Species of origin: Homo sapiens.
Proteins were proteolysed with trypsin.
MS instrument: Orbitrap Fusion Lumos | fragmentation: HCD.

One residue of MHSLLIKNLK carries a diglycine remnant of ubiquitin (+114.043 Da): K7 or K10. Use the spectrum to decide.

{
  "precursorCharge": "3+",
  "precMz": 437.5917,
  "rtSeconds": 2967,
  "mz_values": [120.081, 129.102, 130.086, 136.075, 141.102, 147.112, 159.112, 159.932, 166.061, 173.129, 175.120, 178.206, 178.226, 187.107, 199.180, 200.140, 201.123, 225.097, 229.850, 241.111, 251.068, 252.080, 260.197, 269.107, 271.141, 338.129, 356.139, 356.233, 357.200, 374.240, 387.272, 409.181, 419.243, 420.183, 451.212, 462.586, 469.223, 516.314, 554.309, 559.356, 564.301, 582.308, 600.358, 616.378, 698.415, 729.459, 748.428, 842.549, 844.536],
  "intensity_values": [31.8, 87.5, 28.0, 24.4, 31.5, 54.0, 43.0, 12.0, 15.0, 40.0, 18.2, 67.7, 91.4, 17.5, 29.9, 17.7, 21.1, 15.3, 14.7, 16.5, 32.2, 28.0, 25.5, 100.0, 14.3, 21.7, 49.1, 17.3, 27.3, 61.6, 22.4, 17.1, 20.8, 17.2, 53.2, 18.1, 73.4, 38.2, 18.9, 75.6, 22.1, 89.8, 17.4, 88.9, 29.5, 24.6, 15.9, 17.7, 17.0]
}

The modified residue is K7: MHSLLIK(gg)NLK. There is a fit between y1 at 147.112 and y2 at 260.197 and K7, and none between y1 at 147.112 and y2 at 260.197 and K10.

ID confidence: 99%
Ion assignments: 129.102 (y1-H2O); 130.086 (y1-NH3); 147.112 (y1); 173.129 (internal SL-CO); 201.123 (internal SL); 225.097 (internal HS); 241.111 (a2); 260.197 (y2); 269.107 (b2); 338.129 (b3-H2O); 356.139 (b3); 374.240 (y3); 451.212 (b4-H2O); 469.223 (b4); 554.309 (a5); 564.301 (b5-H2O); 582.308 (b5); 616.378 (y4); 729.459 (y5); 842.549 (y6)